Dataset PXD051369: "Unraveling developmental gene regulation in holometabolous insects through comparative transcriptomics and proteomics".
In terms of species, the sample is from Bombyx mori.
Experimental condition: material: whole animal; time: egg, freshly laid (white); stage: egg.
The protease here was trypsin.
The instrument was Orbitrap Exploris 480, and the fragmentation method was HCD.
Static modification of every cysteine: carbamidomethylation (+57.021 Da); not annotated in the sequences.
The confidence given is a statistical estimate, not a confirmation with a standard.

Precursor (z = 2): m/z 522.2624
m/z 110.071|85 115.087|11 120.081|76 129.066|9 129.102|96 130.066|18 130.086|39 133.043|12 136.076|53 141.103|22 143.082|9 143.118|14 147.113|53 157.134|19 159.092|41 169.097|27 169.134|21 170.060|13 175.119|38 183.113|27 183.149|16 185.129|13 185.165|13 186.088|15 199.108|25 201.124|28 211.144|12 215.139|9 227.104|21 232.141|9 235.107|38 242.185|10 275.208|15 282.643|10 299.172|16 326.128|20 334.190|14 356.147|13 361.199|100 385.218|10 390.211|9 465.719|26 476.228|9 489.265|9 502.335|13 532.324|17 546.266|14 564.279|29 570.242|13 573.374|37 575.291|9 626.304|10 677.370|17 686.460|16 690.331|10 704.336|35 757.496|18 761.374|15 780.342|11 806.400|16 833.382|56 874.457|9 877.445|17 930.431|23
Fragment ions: {"y1": 175.119, "y2": 361.199, "y3": 476.228, "y4": 575.291, "y5": 704.336, "y6": 833.382, "y7": 930.431, "y7++": 465.719, "b2": 211.144, "a2": 183.149, "internal-PEQ[+0.9840]": 356.147, "internal-PEQ[+0.9840]VD": 570.242, "W immonium": 159.092}
Possible identities:
- LPEQ[+0.9840]VDWR (very strong, 99%)
Chemical formula: C47H70N12O15; Monoisotopic mass: 1042.5084 Da; Intensity explained: 26%; Bond coverage: 7 of 7; Neutral mass: 1042.510 Da; Order not shown by the fragments: none